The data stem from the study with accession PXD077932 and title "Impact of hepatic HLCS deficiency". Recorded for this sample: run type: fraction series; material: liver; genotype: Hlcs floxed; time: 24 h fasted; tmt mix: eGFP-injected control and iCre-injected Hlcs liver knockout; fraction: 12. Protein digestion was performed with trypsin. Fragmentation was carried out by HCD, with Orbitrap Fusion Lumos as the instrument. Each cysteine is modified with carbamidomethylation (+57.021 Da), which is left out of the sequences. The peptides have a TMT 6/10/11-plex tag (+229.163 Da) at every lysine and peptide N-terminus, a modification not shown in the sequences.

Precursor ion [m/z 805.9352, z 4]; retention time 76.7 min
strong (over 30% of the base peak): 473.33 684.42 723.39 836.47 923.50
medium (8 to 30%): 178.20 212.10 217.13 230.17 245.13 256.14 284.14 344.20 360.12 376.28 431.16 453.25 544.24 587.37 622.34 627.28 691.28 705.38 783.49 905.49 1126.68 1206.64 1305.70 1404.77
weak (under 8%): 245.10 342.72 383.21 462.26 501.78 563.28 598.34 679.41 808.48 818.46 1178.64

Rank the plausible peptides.
SFGTTISPWVVPM(+15.99)DALM(+15.99)PFVVPNPK
Certainty: 99%

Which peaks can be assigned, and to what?
212.10 is int(PN), 217.13 is int(PF-CO), 230.17 is tag ion, 245.10 is int(PM(+15.99)), 245.13 is int(PF), 256.14 is int(PW-CO), 284.14 is int(PW), 342.72 is y4 2+, 344.20 is int(PFV), 360.12 is int(PM(+15.99)D), 376.28 is y1, 383.21 is int(PWV), 431.16 is int(PM(+15.99)DA), 473.33 is y2, 544.24 is int(PM(+15.99)DAL), 587.37 is y3, 622.34 is b4, 684.42 is y4, 691.28 is int(PM(+15.99)DALM(+15.99)), 705.38 is b5-H2O, 723.39 is b5, 783.49 is y5, 808.48 is a6, 818.46 is b6-H2O, 836.47 is b6, 905.49 is b7-H2O, 923.50 is b7, 1126.68 is y8, 1178.64 is a9, 1206.64 is b9, 1305.70 is b10, 1404.77 is b11